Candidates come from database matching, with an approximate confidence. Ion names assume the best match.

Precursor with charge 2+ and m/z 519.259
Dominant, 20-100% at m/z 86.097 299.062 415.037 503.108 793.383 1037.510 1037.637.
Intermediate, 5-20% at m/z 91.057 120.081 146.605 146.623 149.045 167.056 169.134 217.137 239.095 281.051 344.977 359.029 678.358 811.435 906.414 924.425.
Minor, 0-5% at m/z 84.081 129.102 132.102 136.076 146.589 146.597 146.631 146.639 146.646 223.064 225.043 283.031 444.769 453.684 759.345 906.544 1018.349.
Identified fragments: 132.102 y1 +L | 678.358 y6 | 793.383 y7 +D | 924.425 y8 +M | 759.345 b7 | 906.414 b8 +F | 217.137 a2 | 1037.510 prec | 86.097 immonium L/I | 120.081 immonium F
Peptide call: LMDGRDAFL, 0.99
Theoretical neutral mass: 1036.5012 Da
Backbone bonds with an ion: 5 of 8
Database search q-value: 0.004
Measured neutral mass: 1036.503 Da
Order not shown by the fragments: G4-A7

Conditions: Sample: Homo sapiens. Experimental condition: run type: fraction series; strain: SK-N-MC expressing HLA-A*02:01; material: cells; health: Ewing sarcoma; treatment: untreated; extract: HLA class I peptides (bb7.2 immunoprecipitation); fraction: 3. The spectra come from peptides that were not subjected to protease digestion. Mass spectrometer used: Orbitrap Fusion.